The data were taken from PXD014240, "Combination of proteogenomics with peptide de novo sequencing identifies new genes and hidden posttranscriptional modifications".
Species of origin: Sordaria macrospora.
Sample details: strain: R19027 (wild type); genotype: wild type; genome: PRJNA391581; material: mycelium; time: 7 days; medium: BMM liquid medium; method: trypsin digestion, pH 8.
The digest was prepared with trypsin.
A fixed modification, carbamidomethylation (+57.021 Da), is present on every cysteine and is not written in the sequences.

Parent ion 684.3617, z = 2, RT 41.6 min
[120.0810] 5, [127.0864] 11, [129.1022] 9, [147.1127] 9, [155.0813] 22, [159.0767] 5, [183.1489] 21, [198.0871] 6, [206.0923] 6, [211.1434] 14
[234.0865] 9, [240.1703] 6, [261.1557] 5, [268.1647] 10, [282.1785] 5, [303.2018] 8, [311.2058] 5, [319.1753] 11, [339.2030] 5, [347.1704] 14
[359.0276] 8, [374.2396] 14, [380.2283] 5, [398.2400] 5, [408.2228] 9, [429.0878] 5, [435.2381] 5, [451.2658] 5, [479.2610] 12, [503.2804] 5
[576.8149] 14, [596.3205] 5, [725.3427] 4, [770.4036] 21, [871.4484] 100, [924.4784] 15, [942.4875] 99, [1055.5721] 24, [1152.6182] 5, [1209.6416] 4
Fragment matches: 147.11 [y1+] | 303.20 [y3+] | 374.24 [y4+] | 503.28 [y5+] | 770.40 [y8+] | 871.45 [y9+] | 942.49 [y10+] | 1055.57 [y11+] | 1152.62 [y12+] | 576.81 [y12++] | 1209.64 [y13+] | 159.08 [b2+] | 129.10 [y1-H2O+] | 924.48 [y10-H2O+] | 596.32 [y13-H2O++] | 198.09 [b3-H2O+] | 408.22 [b5-H2O+] | 479.26 [b6-H2O+] | 127.09 [internal GP-CO] | 155.08 [internal GP] | 183.15 [internal PL-CO] | 211.14 [internal PL] | 268.16 [internal GPL] | 282.18 [internal PLA] | 339.20 [internal GPLA]
Peptide: GTGPLATN(-nh3)GIEAGVK
Estimated confidence: 0.70
Other candidates: other [0.30]
Observed mass: 1366.709 Da